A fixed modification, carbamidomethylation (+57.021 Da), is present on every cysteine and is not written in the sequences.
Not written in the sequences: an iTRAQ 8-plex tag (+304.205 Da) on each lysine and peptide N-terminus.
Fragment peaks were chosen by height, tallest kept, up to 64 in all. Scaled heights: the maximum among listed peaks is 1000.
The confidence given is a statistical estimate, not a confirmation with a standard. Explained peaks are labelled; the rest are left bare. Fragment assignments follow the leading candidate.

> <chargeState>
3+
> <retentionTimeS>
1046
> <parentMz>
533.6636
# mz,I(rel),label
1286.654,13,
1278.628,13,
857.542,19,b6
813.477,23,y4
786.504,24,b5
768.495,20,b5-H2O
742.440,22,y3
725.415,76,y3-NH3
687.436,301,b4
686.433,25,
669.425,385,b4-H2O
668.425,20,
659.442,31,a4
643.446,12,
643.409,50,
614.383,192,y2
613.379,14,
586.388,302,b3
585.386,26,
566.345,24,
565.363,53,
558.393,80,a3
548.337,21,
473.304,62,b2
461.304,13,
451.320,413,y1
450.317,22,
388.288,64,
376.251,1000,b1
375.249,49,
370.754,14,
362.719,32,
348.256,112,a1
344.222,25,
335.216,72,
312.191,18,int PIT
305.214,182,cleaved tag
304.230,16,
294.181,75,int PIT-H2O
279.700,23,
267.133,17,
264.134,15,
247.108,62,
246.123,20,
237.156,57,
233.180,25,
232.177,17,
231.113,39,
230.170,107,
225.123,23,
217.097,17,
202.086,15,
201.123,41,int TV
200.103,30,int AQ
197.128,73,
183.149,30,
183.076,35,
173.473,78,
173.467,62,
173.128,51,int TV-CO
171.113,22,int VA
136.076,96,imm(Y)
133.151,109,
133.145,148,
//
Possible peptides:
1. APITVAQYK [99%]
Elemental formula: C60[13C]14H123N17[15N]2O19 | Monoisotopic mass: 1597.9653 Da | Error: +2.3 ppm | Intensity explained: 70% | Bonds covered: 8 of 8 | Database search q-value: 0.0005

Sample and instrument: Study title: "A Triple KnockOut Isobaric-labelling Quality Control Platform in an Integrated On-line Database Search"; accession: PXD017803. The biological source of the sample is Saccharomyces cerevisiae. The study presents a quality control platform for isobaric-tag (TMTpro) quantification built on a Triple Knock-Out yeast digest standard, in which knockout channels reveal ratio compression from ion interference. Labelled standard digests are acquired with different acquisition methods to compare interference and instrument performance. Proteins were cut into peptides with trypsin. How were the ions fragmented? By HCD.